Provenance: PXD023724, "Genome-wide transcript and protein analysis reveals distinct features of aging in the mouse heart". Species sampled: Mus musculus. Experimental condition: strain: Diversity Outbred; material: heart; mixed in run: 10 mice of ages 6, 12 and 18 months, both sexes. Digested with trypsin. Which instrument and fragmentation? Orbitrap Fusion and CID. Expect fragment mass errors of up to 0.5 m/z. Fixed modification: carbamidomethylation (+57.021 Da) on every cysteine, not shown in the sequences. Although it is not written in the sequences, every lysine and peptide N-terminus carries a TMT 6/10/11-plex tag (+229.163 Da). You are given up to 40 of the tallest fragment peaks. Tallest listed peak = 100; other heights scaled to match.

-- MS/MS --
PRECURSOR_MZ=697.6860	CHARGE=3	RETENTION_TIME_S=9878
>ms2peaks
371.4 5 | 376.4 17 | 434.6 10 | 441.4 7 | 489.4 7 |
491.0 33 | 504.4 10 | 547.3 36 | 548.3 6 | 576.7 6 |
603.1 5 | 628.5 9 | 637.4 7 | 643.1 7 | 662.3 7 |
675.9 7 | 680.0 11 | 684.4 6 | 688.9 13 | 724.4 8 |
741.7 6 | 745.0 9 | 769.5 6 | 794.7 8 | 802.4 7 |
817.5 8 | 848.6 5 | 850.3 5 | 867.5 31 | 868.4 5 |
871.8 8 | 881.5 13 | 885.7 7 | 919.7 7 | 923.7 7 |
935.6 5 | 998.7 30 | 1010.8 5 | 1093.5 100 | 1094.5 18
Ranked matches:
- LPGMIGSLPDPFGEEM[+15.9949]R - fairly high, 90%
Modified residues: oxidation on M16
Precursor mass error: -0.8 ppm
Precursor neutral mass: 2090.036 Da
Residues the ladder does not order: L1-M4, G6-L8, P9-D10, P11-F12, G13-R17
Assignments:
| m/z | ion |
|---|---|
| 637.4 | y5 |
| 881.5 | y7 |
| 441.4 | y7^2+ |
| 1093.5 | y9 |
| 547.3 | y9^2+ |
| 675.9 | y12^2+ |
| 628.5 | b4 |
| 998.7 | b8 |
| 817.5 | y15-18^2+ |
| 867.5 | b7-18 |
| 491.0 | b8-18^2+ |
| 868.4 | b7-18 isotope |
| 1094.5 | y9 isotope |